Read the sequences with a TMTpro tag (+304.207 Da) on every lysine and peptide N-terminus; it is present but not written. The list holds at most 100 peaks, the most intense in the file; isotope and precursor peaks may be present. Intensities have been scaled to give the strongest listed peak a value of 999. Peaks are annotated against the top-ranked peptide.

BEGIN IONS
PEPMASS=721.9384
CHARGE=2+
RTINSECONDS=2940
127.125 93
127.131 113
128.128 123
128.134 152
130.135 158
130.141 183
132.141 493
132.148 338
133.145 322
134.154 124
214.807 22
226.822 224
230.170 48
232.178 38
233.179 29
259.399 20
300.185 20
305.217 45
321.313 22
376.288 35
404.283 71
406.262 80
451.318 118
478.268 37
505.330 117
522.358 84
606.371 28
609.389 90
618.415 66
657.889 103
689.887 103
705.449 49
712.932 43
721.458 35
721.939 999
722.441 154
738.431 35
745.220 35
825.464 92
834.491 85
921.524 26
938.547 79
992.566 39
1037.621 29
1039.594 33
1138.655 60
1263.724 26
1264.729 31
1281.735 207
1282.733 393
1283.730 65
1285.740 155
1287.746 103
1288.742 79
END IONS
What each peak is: [(451.318, "y1 +K"), (522.358, "y2 +A"), (609.389, "y3 +S"), (738.431, "y4 +E"), (825.464, "y5 +S"), (938.547, "y6 +I"), (1037.621, "y7 +V"), (406.262, "b1 +T"), (505.330, "b2 +V"), (618.415, "b3 +I"), (705.449, "b4 +S"), (834.491, "b5 +E"), (921.524, "b6 +S"), (992.566, "b7 +A"), (712.932, "prec-H2O++"), (721.939, "prec++"), (305.217, "cleaved tag"), (127.125, "reporter"), (127.131, "reporter"), (128.128, "reporter"), (128.134, "reporter"), (130.135, "reporter"), (130.141, "reporter"), (132.141, "reporter"), (132.148, "reporter"), (133.145, "reporter"), (134.154, "reporter"), (722.441, "prec++ iso1")]
First choice: TVISESAK [firm, 99%]
Monoisotopic mass: 1441.8637 Da
Mass error: -1.0 ppm
Explained intensity: 68%
Bonds covered: 7 of 7
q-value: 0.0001
Organism: Bdellovibrio bacteriovorus
Residues the ladder does not order: none

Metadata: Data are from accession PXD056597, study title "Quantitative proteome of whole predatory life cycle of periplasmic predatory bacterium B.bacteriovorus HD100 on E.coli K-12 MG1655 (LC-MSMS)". The sample was sourced from Bdellovibrio bacteriovorus HD100. Conditions of this sample: strain: HD100 and K-12 MG1655; material: cell pellet; genotype: wild type; medium: Ca/HEPES buffer. Protein digestion was performed with trypsin. The mass spectrometer was Orbitrap Fusion Lumos.